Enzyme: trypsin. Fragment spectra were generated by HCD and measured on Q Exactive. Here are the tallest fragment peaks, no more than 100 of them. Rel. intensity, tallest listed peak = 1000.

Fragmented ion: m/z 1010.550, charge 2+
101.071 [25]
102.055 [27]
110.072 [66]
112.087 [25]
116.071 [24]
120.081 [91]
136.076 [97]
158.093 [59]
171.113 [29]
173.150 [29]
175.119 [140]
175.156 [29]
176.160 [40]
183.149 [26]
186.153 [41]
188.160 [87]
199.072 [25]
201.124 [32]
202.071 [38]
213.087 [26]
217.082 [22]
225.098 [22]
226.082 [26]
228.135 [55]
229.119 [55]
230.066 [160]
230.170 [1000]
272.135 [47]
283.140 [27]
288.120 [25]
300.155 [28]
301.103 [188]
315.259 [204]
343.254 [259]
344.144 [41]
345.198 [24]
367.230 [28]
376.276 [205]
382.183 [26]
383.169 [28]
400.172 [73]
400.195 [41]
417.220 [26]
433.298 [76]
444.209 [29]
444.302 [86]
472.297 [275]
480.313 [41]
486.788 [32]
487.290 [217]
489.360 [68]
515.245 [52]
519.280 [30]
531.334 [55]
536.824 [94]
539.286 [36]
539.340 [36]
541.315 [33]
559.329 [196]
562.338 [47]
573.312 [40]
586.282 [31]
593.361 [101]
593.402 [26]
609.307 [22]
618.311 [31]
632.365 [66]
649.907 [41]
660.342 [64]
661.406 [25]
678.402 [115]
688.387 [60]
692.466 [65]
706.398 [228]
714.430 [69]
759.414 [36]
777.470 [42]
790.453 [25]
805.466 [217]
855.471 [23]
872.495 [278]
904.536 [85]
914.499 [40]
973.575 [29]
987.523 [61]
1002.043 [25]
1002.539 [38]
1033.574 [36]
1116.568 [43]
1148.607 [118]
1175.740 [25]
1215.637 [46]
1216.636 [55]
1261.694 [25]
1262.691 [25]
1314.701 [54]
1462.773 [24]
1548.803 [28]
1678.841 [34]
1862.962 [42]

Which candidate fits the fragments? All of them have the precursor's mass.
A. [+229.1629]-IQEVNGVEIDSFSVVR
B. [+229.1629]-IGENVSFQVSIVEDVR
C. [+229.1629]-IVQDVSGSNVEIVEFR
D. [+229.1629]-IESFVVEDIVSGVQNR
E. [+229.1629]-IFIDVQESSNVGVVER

Option D. The b and y ion matches total 2 for A, 2 for B, 2 for C, 20 for D and 3 for E.

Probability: 99%
Peak assignments: 175.119 (y1); 417.220 (y3); 573.312 (y5); 660.342 (y6); 759.414 (y7); 872.495 (y8); 987.523 (y9); 1116.568 (y10); 1215.637 (y11); 1314.701 (y12); 1548.803 (y14); 343.254 (b1); 472.297 (b2); 559.329 (b3); 706.398 (b4); 805.466 (b5); 904.536 (b6); 1033.574 (b7); 1148.607 (b8); 1261.694 (b9); 158.093 (y1-17); 272.135 (y2-17); 400.195 (y3-17); 855.471 (y8-17); 541.315 (b3-18); 688.387 (b4-18); 315.259 (a1); 444.302 (a2); 531.334 (a3); 678.402 (a4); 777.470 (a5); 1002.043 (precursor-17^2); 199.072 (int ES-18); 201.124 (int VE-28); 217.082 (int ES); 228.135 (int VQ); 229.119 (int VE); 344.144 (int VED); 101.071 (imm(Q)); 102.055 (imm(E)); 112.087 (imm(R-17)); 120.081 (imm(F)); 230.170 (tag ion); 1002.539 (precursor-17^2 M+1); 1216.636 (y11 M+1); 1262.691 (b9 M+1)